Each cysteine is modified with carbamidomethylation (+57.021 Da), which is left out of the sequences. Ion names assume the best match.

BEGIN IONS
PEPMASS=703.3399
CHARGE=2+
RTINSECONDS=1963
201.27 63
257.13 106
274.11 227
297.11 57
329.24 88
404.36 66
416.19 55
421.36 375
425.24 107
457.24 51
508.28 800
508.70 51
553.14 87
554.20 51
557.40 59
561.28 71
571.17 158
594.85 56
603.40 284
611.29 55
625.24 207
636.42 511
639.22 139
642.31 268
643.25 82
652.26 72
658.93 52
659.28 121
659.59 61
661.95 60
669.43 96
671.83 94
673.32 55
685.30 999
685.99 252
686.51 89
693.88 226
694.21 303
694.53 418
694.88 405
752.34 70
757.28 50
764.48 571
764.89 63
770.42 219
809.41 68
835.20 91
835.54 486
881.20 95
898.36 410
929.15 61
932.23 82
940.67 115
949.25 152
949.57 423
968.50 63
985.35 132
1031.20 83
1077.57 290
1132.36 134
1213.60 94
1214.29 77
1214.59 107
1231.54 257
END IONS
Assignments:
274.11: y2
421.36: y3
508.28: y4
636.42: y5
764.48: y6
835.54: y7
949.57: y8
1077.57: y9
603.40: y10++
201.27: b2
329.24: b3
457.24: b4
571.17: b5
642.31: b6
770.42: b7
898.36: b8
985.35: b9
1132.36: b10
1231.54: b11
257.13: y2-NH3
404.36: y3-NH3
658.93: y11-H2O++
553.14: b5-H2O
625.24: b6-NH3
752.34: b7-H2O
968.50: b9-NH3
1213.60: b11-H2O
1214.59: b11-NH3
694.53: precursor-H2O++
643.25: b6 M+1
Possible sequences:
#1 AEQQNAQQSFVR - 0.99
Monoisotopic mass: 1404.6746 Da | Error: -6.6 ppm | Matched intensity: 61% | Backbone bonds with an ion: 10 of 11 | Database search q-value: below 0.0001 | Species: Prymnesium parvum | Measured neutral mass: 1404.665 Da | Order not fixed by the main ion series: A1-E2

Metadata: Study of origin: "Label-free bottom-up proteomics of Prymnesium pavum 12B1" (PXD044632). Source species: Prymnesium parvum. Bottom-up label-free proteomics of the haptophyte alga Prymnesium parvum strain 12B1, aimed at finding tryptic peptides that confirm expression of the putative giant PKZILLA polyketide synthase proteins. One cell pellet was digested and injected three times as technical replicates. The enzyme used for digestion was trypsin. Acquisition: CID on Orbitrap Fusion. Fragments were measured at unit resolution, so match them within 0.5 m/z.